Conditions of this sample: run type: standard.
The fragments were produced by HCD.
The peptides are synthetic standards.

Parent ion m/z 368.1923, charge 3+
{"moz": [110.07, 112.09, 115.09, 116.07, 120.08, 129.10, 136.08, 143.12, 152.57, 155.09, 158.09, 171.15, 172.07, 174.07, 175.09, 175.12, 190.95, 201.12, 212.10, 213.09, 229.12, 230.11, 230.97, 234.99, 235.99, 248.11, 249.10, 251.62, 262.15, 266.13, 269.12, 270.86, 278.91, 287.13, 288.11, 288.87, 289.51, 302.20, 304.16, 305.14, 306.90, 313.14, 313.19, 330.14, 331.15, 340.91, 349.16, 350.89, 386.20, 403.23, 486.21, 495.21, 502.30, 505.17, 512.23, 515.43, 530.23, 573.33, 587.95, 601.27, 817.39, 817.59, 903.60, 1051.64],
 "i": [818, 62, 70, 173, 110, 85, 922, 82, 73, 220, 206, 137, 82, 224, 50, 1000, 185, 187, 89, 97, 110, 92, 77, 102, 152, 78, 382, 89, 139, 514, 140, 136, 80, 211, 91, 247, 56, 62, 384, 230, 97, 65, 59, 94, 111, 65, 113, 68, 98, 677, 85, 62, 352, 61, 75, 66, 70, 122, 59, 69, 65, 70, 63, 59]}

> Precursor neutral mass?
It is 1101.555 Da, since (m/z − 1.00728) × 3 gives that value.

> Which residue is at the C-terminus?
Residue: arginine (R).

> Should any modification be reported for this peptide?
None to report.

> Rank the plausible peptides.
#1 HQTYAVVER - 0.99

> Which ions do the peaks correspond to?
110.07 H immonium; 112.09 R-NH3 immonium; 136.08 Y immonium; 158.09 y1-NH3; 175.09 b3-H2O^2+; 175.12 y1; 201.12 int VE-CO; 212.10 int QT-H2O; 229.12 int VE; 230.11 int QT; 248.11 b2-H2O; 249.10 b2-NH3; 266.13 b2; 287.13 y2-NH3; 304.16 y2; 349.16 b3-H2O; 386.20 y3-NH3; 403.23 y3; 502.30 y4; 512.23 b4-H2O; 530.23 b4; 573.33 y5; 601.27 b5

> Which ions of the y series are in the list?
y1, y2, y3, y4 and y5.

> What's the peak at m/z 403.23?
The peak at m/z 403.23 is assigned to y3, which represents the last 3 residues (VER), charge 1+.